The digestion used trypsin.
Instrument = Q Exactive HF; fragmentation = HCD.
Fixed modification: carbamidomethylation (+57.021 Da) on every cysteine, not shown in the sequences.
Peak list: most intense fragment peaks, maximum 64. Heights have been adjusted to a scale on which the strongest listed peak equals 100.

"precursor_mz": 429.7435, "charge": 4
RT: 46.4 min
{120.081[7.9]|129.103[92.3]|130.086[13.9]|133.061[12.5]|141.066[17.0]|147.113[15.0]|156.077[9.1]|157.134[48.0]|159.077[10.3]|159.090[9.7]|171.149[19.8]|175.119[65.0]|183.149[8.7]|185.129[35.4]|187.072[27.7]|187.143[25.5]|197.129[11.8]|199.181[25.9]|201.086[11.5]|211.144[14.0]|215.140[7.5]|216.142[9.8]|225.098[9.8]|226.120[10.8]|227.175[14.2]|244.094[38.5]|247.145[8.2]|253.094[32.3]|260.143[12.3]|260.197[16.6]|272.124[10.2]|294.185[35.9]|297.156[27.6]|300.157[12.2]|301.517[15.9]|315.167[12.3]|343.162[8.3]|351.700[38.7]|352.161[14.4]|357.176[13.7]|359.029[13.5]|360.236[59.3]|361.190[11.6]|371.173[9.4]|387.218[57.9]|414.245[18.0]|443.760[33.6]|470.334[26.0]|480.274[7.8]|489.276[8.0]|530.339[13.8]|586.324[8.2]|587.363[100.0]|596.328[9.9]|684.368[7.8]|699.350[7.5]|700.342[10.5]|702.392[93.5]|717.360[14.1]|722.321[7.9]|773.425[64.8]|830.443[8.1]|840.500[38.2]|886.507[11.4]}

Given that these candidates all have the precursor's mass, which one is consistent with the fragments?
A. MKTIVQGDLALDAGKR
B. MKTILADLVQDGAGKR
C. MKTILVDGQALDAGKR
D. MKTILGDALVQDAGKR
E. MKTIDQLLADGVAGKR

Answer: E, MKTIDQLLADGVAGKR.

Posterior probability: 0.99
Ions assigned: 157.134 (int(LA-CO)), 159.077 (int(AD-CO)), 175.119 (y1), 185.129 (int(LA)), 187.072 (int(AD)), 187.143 (int(TI-CO)), 197.129 (int(TI-H2O)), 199.181 (int(LL-CO)), 215.140 (int(TI)), 216.142 (y4²⁺), 227.175 (int(LL)), 244.094 (int(DQ)), 260.143 (b2), 272.124 (int(DGV)), 294.185 (y6²⁺), 300.157 (int(LAD)), 343.162 (int(ADGV)), 351.700 (y7²⁺), 357.176 (int(IDQ)), 360.236 (y3), 361.190 (b3), 387.218 (y8²⁺), 414.245 (y4-NH3), 443.760 (y9²⁺), 530.339 (y5), 587.363 (y6), 699.350 (b6-H2O), 700.342 (b6-NH3), 702.392 (y7), 717.360 (b6), 773.425 (y8), 830.443 (b7), 886.507 (y9)